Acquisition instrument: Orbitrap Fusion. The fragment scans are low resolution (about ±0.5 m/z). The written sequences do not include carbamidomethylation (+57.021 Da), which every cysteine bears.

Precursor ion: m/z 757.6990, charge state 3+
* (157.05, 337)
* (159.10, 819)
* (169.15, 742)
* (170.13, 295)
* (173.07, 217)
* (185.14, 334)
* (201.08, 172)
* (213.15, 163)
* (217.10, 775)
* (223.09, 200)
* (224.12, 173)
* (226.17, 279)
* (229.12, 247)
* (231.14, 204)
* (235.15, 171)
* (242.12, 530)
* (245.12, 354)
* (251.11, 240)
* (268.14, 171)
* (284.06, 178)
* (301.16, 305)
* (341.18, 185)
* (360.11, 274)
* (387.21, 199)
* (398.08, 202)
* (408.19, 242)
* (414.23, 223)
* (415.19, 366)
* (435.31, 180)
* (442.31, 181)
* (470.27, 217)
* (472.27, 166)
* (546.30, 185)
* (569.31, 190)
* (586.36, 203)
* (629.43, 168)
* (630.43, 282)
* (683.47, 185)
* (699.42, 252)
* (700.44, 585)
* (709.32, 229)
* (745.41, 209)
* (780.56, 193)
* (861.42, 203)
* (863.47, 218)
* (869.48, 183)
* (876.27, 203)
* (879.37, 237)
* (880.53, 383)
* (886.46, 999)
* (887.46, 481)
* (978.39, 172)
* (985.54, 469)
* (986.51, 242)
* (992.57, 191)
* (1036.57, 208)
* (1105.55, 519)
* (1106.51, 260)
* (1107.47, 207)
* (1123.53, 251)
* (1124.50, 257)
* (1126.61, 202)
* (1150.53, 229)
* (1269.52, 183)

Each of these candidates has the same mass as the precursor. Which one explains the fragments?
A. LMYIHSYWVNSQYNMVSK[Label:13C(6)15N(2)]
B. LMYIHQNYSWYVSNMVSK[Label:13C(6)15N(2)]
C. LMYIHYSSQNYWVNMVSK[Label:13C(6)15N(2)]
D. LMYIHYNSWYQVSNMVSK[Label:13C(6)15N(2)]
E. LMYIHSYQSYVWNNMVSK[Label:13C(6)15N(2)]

LMYIHSYQSYVWNNMVSK[Label:13C(6)15N(2)], candidate E.

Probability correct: 0.99
Matched peaks: [(159.10, "immonium W"), (217.10, "a2"), (242.12, "y2"), (245.12, "b2"), (341.18, "y3"), (408.19, "b3"), (472.27, "y4"), (569.31, "y5-NH3"), (586.36, "y5"), (700.44, "y6"), (745.41, "b6"), (876.27, "y14++"), (886.46, "y7"), (887.46, "y7 isotope"), (985.54, "y8"), (986.51, "y8 isotope"), (1036.57, "b8"), (1105.55, "b9-H2O"), (1106.51, "b9-H2O isotope"), (1123.53, "b9")]